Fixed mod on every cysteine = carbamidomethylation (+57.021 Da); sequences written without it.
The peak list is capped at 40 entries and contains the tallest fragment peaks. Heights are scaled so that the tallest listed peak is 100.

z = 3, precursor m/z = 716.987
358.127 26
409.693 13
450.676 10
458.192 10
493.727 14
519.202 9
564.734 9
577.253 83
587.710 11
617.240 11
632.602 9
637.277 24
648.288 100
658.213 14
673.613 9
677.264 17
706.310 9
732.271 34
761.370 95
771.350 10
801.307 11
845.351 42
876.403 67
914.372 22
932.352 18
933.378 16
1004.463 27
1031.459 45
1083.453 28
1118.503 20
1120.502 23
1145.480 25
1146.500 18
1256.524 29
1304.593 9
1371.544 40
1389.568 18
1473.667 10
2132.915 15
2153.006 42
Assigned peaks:
358.127  b6-NH3²⁺
493.727  y9-H2O²⁺
564.734  b10-NH3²⁺
577.253  y5
617.240  b5
637.277  b11²⁺
648.288  y6
732.271  b6
761.370  y7
845.351  b7
876.403  y8
914.372  b8-H2O
1004.463  y9
1031.459  b9
1118.503  y10
1145.480  b10
1256.524  b11-NH3
1304.593  y12
1371.544  b12-NH3
Best hit: GDRCQDLSVNQDLADTDAR
Certainty: 0.99
Intensity explained: 69%
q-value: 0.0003
Protein's organism: Mus musculus
Precursor neutral mass: 2147.939 Da
Order taken from the database: G1-Q5, S8-V9, D15-R19

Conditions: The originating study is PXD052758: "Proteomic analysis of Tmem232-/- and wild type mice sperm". This sample is of Mus musculus origin. Sample details: material: sperm from caudal epididymis; time: 8 weeks old; multiplexed genotypes: Tmem232 knockout and wild type. Protease: trypsin. MS used: timsTOF Pro. Where isotope peaks gave a fragment's charge, it was converted to its singly charged m/z.